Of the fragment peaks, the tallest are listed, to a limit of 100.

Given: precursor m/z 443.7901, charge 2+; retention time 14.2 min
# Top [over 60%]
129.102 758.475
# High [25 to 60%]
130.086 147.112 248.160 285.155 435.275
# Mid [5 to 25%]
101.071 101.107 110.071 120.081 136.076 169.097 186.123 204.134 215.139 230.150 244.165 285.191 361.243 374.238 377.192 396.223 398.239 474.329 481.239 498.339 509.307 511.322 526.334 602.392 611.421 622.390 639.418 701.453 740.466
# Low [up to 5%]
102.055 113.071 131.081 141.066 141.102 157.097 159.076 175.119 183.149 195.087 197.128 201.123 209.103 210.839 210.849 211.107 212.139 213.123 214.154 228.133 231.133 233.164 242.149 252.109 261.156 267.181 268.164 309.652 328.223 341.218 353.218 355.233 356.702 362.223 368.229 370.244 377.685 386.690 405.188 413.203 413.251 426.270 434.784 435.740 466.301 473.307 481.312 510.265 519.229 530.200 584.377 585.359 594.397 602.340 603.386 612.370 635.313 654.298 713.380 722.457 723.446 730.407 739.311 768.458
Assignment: KGVQLITK
Conf.: 0.99
Formula: C40H75N11O11
Monoisotopic mass: 885.5648 Da
Precursor mass error: +1.0 ppm
Matched intensity: 73%
Precursor neutral mass: 885.566 Da
Assigned peaks: immonium Q = 101.071; a1 = 101.107; y1-H2O = 129.102; y1-NH3 = 130.086; y1 = 147.112; internal GV = 157.097; b2-NH3 = 169.097; b2 = 186.123; internal IT-H2O = 197.128; internal QL-CO = 214.154; internal IT = 215.139; internal VQ = 228.133; y2-H2O = 230.150; y2-NH3 = 231.133; internal QL = 242.149; y2 = 248.160; b3-H2O = 267.181; b3-NH3 = 268.164; internal GVQ = 285.155; b3 = 285.191; internal LIT = 328.223; internal VQL = 341.218; internal QLI = 355.233; y3 = 361.243; b7-NH3^2 = 362.223; b4-NH3 = 396.223; internal GVQL = 398.239; b4 = 413.251; precursor-H2O^2 = 434.784; precursor-NH3^2 = 435.275; y4 = 474.329; a5 = 498.339; b5-NH3 = 509.307; b5 = 526.334; y5-H2O = 584.377; y5-NH3 = 585.359; y5 = 602.392; a6 = 611.421; b6-NH3 = 622.390; b6 = 639.418; y6 = 701.453; b7-H2O = 722.457; b7-NH3 = 723.446; b7 = 740.466; y7 = 758.475

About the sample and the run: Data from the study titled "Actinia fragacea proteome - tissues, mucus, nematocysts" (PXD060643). The origin of the sample is Actinia fragacea. Experimental condition: extract: SDT buffer protein extract, trypsin digest. Digestion protease: trypsin. Instrument = Q Exactive HF.